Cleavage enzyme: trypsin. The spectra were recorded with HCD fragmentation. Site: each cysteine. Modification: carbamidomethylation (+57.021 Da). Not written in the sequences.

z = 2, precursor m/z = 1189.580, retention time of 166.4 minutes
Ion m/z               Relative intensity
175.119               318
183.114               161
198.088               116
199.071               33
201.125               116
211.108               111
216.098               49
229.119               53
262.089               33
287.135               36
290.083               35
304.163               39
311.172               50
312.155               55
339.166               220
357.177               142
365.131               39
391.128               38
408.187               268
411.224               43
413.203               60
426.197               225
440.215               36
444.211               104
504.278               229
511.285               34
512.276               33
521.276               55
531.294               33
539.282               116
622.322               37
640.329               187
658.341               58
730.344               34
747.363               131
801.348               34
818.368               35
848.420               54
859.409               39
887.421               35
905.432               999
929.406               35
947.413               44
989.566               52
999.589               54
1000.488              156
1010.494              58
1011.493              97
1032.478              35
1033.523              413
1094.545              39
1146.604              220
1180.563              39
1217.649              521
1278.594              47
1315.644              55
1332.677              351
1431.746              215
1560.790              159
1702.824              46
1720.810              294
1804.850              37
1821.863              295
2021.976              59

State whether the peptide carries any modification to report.
Yes (deamidation on Q1).

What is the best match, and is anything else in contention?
{"Q[Deamidated]VQSLTCEVDALKGTNESLER": "99%"}

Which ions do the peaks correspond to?
  905.43 y8
  1217.65 y11
  1033.52 y9
  1332.68 y12
  175.12 y1
  1821.86 y16
  1720.81 y15
  504.28 y4
  426.20 b4-H2O
  1146.60 y10
  339.17 b3-H2O
  1431.75 y13
  640.33 b6-H2O
  1560.79 y14
  357.18 b3
  747.36 y6
  198.09 int. QS-H2O
  201.13 a2
  539.28 b5-H2O
  211.11 b2-H2O
  444.21 b4
  1011.49 y18 2+
  2021.98 y18
  658.34 b6
  1315.64 y12-NH3
  229.12 b2
  216.10 int. QS
  947.41 b8
  304.16 y2
  1180.56 precursor-H2O 2+
  391.13 int. TCE
  1804.85 y16-NH3
  287.14 y2-NH3
  818.37 b7
  929.41 b8-H2O
  887.42 y8-H2O
  730.34 y6-NH3
  801.35 b7-NH3

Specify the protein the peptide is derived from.
Vimentin (VIM, P08670), residues 322 to 342.

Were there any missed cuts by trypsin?
1 (after K13).

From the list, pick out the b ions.
b2, b3, b4, b6, b7 and b8.